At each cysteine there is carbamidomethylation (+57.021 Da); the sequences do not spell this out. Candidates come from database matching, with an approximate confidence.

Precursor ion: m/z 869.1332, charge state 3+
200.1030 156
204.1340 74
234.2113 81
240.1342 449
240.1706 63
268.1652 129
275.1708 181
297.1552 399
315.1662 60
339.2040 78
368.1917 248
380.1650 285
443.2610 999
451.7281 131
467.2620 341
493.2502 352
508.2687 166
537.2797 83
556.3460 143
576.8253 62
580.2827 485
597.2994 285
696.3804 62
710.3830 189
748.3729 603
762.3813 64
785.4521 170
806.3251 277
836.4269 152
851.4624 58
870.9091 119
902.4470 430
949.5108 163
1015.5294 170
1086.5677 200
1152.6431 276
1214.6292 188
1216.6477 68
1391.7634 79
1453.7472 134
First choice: [Carbamyl]-AQHLSPAPGLAQPAAPAQASAAIPAAGK [99%]
Modified residues: carbamylation on the N-terminus | Error: +0.2 ppm | Cleavages seen: 14 of 27 | Taxon: Homo sapiens | Stretches of unproven order: A1-H3, P6-A7, P8-G9, P13-A15, P16-A19, S20-A22, P24-A25, G27-K28
Annotation:
y2: 204.13
y3: 275.17
y5: 443.26
y6: 556.35
y9: 785.45
y13: 1152.64
y13++: 576.83
y16: 1391.76
y16++: 696.38
b3: 380.17
b4: 493.25
b5: 580.28
b7: 748.37
b9: 902.45
b9++: 451.73
b10: 1015.53
b10++: 508.27
b11: 1086.57
b12: 1214.63
b15: 1453.75
internal-AQ: 200.10
internal-PAA: 240.13
internal-PGL: 268.17
internal-AQP: 297.16
internal-APGL: 339.20
internal-AQPA: 368.19
internal-PGLAQ: 467.26

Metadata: The specimen is from Homo sapiens. Digestion: trypsin. The peptide ions were fragmented by HCD.